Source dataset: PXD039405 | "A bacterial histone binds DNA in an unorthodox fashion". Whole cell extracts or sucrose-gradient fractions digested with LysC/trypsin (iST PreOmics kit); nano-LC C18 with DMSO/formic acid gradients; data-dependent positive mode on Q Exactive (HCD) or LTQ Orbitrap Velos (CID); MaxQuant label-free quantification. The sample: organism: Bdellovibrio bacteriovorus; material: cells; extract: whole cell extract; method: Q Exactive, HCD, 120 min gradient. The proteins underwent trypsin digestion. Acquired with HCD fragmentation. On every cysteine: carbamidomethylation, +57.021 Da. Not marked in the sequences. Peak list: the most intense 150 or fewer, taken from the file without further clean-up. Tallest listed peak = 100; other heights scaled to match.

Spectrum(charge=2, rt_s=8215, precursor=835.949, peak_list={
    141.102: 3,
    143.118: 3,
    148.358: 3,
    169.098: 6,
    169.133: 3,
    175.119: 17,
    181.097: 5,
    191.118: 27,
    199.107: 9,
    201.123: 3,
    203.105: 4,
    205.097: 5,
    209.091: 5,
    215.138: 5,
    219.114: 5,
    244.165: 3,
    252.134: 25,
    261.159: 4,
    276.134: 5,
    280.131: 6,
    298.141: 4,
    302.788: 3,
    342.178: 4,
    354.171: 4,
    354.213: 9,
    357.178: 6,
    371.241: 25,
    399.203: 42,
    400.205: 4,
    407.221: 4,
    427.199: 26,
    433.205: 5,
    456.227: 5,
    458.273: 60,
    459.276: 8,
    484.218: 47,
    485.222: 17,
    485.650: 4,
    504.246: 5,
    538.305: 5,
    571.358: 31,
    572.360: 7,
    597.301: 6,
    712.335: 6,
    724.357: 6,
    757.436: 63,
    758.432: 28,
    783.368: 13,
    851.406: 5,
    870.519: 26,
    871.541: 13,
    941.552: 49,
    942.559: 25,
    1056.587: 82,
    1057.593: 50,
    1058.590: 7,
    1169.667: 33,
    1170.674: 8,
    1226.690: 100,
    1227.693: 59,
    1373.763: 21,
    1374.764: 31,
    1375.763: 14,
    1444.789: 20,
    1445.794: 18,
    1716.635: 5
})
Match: EPAFGLDALWISPVR 0.99
Mods: none | Formula: C79H119N19O21 | Monoisotopic mass: 1669.8828 Da | Intensity explained: 83% | Source protein: Flagellar biosynthesis protein FlhA (flhA, Q6MI51) | Taxon: Bdellovibrio bacteriovorus | Observed mass: 1669.883 Da | Residues whose order the peaks leave open: E1-P2, P13-V14
Peak annotations: y1 = 175.119, y3 = 371.241, y4 = 458.273, y5 = 571.358, y6 = 757.436, y7 = 870.519, y8 = 941.552, y9 = 1056.587, y10 = 1169.667, y11 = 1226.690, y12 = 1373.763, y13 = 1444.789, b3 = 298.141, y3-NH3 = 354.213, b2-H2O = 209.091, b3-H2O = 280.131, b4-H2O = 427.199, b5-H2O = 484.218, b6-H2O = 597.301, b7-H2O = 712.335, b8-H2O = 783.368, a2 = 199.107, PA-CO internal = 141.102, PA internal = 169.098, AF-CO internal = 191.118, IS internal = 201.123, FG internal = 205.097, AF internal = 219.114, AFG internal = 276.134, GLDA internal = 357.178, y4 13C = 459.276, b5-H2O 13C = 485.222, y5 13C = 572.360, y8 13C = 942.559, y9 13C = 1057.593, y9 13C2 = 1058.590, y10 13C = 1170.674, y11 13C = 1227.693, y12 13C = 1374.764, y12 13C2 = 1375.763, y13 13C = 1445.794